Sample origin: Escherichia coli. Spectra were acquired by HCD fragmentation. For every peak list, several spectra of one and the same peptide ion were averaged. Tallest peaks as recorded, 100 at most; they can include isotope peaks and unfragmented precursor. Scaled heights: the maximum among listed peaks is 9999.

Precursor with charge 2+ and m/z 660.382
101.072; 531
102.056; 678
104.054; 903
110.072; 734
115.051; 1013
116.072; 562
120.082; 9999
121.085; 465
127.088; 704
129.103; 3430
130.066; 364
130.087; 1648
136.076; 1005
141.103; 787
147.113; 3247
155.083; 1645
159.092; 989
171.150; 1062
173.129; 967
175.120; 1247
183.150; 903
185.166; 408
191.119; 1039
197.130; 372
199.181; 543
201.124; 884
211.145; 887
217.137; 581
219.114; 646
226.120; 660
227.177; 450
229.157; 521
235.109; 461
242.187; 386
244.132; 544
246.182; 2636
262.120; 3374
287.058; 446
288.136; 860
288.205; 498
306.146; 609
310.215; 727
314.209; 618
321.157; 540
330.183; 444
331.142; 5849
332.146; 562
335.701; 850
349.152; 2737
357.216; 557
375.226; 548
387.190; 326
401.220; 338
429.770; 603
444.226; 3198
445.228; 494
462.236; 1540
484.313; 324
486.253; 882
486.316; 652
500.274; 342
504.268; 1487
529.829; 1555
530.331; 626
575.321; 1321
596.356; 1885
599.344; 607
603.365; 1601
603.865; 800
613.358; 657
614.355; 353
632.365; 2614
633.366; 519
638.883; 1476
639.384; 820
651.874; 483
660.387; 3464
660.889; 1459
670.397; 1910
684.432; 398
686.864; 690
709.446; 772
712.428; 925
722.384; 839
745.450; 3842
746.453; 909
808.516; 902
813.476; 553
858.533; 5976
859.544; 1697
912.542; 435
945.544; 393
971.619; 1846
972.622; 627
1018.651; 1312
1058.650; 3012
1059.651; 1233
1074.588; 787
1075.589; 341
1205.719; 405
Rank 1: (+43.01)-AFSILLKEEVK (prob. 99%)
Modified residues: carbamylation on the N-terminus
Monoisotopic mass: 1318.7497 Da
Bond coverage: 10 of 10
Source protein: Aspartate ammonia-lyase (aspA, P0AC38)
Protein positions: 206-216
Order not shown by the fragments: none
Fragment assignments:
y1: 147.113
y2: 246.182
y3: 375.226
y4: 504.268
y5: 632.365
y6: 745.450
y7: 858.533
y7(2+): 429.770
y8: 971.619
y8(2+): 486.316
y9: 1058.650
y9(2+): 529.829
y10: 1205.719
y10(2+): 603.365
b1: 115.051
b2: 262.120
b3: 349.152
b4: 462.236
b5: 575.321
b8: 945.544
b9: 1074.588
y1-H2O: 129.103
y1-NH3: 130.087
y2-NH3: 229.157
y3-H2O: 357.216
y4-H2O: 486.253
b3-H2O: 331.142
b4-H2O: 444.226
b6-H2O: 670.397
a3: 321.157
parent-NH3(2+): 651.874
parent(2+): 660.387
int. SI-CO: 173.129
int. IL-CO: 199.181
int. SI: 201.124
int. IL: 227.177
int. FS: 235.109
int. LK: 242.187
int. SIL: 314.209
int. KEE: 387.190
int. LLKE: 484.313
int. LKEE: 500.274
Imm-E: 102.056
Imm-F: 120.082
Imm-F isotope: 121.085
b3-H2O isotope: 332.146
b4-H2O isotope: 445.228
y9(2+) isotope: 530.331
y10(2+) isotope: 603.865
y5 isotope: 633.366
parent(2+) isotope: 660.889
y6 isotope: 746.453
y7 isotope: 859.544
y8 isotope: 972.622
y9 isotope: 1059.651
b9 isotope: 1075.589